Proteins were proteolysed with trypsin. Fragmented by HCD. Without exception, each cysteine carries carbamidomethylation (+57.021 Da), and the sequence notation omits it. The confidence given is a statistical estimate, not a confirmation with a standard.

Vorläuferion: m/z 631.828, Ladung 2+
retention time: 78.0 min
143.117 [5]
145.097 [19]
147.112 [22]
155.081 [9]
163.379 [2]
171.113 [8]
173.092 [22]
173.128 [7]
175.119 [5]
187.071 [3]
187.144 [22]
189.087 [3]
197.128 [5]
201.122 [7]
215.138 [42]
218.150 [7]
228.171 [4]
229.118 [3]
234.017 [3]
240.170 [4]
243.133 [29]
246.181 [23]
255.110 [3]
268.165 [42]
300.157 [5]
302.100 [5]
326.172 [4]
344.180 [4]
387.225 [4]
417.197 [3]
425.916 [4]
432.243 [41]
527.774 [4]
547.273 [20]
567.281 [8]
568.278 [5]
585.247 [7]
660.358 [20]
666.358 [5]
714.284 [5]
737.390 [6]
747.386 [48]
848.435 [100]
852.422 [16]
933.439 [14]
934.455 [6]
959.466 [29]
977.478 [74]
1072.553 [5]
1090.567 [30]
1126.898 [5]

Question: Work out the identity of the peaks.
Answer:
ion	m/z
y1	147.112
y2	246.181
y4	432.243
y5	547.273
y6	660.358
y7	747.386
y8	848.435
y9	977.478
y10	1090.567
b2	173.092
y2-H2O	228.171
y9-H2O	959.466
y10-H2O	1072.553
b2-H2O	155.081
b3-H2O	268.165
a2	145.097
internal SL-CO	173.128
internal GE	187.071
internal TL-CO	187.144
internal TS	189.087
internal TL-H2O	197.128
internal SL	201.122
internal TL	215.138
internal LD	229.118
internal LE	243.133
internal DGE	302.100
internal TLE-H2O	326.172
internal TLE	344.180
internal TSLD	417.197

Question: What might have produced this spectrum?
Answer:
1. ATLETSLDGEVK - 0.99